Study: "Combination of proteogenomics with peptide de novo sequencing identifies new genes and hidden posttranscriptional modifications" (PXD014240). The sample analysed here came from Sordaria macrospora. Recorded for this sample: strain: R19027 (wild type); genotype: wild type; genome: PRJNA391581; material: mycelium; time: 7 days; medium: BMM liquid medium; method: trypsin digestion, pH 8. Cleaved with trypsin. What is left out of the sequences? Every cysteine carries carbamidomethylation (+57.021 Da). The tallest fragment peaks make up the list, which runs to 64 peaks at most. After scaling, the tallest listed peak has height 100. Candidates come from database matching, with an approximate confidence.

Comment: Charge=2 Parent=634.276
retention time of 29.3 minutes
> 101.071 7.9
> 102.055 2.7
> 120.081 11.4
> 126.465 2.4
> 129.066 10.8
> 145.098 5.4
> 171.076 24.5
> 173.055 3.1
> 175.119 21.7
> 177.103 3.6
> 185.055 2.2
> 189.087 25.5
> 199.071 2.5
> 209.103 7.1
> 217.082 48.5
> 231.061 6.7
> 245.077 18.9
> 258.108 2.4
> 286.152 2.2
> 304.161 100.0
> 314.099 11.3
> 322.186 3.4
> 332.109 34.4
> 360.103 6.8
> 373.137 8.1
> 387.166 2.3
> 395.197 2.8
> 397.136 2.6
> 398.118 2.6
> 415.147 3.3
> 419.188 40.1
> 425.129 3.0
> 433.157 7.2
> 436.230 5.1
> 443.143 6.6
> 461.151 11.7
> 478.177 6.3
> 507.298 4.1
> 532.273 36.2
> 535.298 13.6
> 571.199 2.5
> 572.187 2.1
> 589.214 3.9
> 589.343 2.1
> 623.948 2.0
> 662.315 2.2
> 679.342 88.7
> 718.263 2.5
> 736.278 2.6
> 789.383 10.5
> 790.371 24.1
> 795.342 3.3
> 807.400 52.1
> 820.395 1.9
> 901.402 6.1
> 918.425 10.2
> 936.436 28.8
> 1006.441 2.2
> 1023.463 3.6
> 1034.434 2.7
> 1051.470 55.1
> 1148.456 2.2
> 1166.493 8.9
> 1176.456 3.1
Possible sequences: {"TDDEQFIDER": "99%"}
Modified residues: none | Molecular formula: C52H78N14O23 | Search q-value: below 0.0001 | Species: Sordaria macrospora | Residues whose order the peaks leave open: none
Fragment annotation:
* 101.071 = imm. Q
* 102.055 = imm. E
* 120.081 = imm. F
* 175.119 = y1
* 189.087 = a2
* 199.071 = b2-H2O
* 217.082 = b2
* 231.061 = int(DD)
* 245.077 = int(DE)
* 258.108 = int(EQ)
* 286.152 = y2-H2O
* 304.161 = y2
* 314.099 = b3-H2O
* 332.109 = b3
* 360.103 = int(DDE)
* 373.137 = int(DEQ)
* 395.197 = y6-H2O++
* 419.188 = y3
* 433.157 = a4
* 443.143 = b4-H2O
* 461.151 = b4
* 532.273 = y4
* 571.199 = b5-H2O
* 572.187 = b5-NH3
* 589.214 = b5
* 662.315 = y5-NH3
* 679.342 = y5
* 718.263 = b6-H2O
* 736.278 = b6
* 789.383 = y6-H2O
* 790.371 = y6-NH3
* 807.400 = y6
* 918.425 = y7-H2O
* 936.436 = y7
* 1034.434 = y8-NH3
* 1051.470 = y8
* 1166.493 = y9